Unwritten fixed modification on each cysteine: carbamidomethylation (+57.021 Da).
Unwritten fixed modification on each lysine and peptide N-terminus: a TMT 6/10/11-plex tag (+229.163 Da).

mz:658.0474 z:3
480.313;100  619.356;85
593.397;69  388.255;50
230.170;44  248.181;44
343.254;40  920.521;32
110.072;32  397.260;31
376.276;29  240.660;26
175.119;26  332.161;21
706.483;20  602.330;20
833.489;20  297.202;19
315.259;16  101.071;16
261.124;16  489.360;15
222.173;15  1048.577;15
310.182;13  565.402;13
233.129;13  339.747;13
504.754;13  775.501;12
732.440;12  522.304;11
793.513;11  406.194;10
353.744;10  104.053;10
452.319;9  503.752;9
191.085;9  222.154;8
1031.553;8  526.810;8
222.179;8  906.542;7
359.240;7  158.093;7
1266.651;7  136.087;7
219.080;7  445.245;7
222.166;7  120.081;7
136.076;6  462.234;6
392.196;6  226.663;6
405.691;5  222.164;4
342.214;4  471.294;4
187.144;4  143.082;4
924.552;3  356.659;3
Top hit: IHLISMQSTIPYALR (prob. 99%)
Calculated monoisotopic mass: 1971.1178 Da
Bonds covered: 13 of 14
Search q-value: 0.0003
Protein: Fibrinogen gamma chain (Fgg, Q8VCM7)
Order not shown by the fragments: A13-L14
Peaks accounted for:
mz,ion
101.071,Imm-Q
104.053,Imm-M
110.072,Imm-H
136.076,Imm-Y
158.093,y1-NH3
175.119,y1
191.085,internal-SM-CO
219.080,internal-SM
230.170,whole tag
233.129,internal-PY-CO
240.660,b2++
261.124,internal-PY
297.202,b3++
310.182,y5++
315.259,a1
332.161,internal-PYA
342.214,y3-NH3
343.254,b1
353.744,b4++
359.240,y3
388.255,b5-H2O++
397.260,b5++
445.245,internal-LISM
452.319,a2
480.313,b2
522.304,y4
526.810,b7++
565.402,a3
593.397,b3
602.330,y5-NH3
619.356,y5
706.483,b4
732.440,y6
775.501,b5-H2O
793.513,b5
833.489,y7
906.542,b6-H2O
920.521,y8
924.552,b6
1031.553,y9-NH3
1048.577,y9
1266.651,y11

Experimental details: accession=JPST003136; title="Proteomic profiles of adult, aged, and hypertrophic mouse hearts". The sample was prepared from Mus musculus. Proteins were proteolysed with trypsin. MS/MS on Q Exactive, fragmentation by HCD.